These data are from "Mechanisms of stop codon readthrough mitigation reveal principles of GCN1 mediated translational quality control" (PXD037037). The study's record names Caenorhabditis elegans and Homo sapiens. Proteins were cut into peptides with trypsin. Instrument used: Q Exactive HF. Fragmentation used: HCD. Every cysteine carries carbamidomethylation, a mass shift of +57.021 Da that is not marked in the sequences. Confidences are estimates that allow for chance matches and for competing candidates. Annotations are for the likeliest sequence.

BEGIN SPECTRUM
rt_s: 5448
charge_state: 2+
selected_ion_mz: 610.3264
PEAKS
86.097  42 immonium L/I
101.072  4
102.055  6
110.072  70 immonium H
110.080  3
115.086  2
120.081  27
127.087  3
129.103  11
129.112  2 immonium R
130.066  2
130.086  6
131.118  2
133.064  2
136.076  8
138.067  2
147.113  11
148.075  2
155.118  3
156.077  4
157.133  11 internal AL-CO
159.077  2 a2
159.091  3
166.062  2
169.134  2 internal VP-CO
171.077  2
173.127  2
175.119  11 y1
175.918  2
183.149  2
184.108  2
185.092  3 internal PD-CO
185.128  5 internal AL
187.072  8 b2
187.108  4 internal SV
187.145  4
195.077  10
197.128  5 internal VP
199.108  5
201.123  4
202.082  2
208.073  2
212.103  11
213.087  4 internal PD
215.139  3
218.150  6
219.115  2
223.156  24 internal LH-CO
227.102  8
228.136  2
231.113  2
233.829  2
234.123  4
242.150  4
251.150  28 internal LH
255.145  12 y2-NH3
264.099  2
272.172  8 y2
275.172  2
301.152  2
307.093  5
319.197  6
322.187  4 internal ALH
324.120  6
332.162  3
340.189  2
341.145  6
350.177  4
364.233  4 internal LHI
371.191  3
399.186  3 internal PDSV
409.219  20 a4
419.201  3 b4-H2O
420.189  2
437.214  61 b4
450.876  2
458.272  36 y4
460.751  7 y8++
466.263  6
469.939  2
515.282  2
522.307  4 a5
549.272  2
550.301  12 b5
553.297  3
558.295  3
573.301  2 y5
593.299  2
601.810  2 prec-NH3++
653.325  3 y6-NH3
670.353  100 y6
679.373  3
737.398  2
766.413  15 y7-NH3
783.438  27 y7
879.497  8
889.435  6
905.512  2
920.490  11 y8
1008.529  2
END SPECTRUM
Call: DALHIPDSVPR [very strong]
Chemical formula: C53H86N16O17
Monoisotopic mass: 1218.6357 Da
Precursor error: +2.1 ppm
Share of listed intensity explained: 67%
Bond coverage: 8 of 10
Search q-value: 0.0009
Protein: Carboxypeptidase (ctsa-2, Q94269)
Protein's organism: Caenorhabditis elegans
Apparently also in the isolation window: NPEISNVFTAK (2+, m/z 610.32): y1 at 147.113 | b2 at 212.103 | y2 at 218.150 | y3 at 319.197 | b3 at 341.145 | y4 at 466.263 | y6 at 679.373 | y8 at 879.497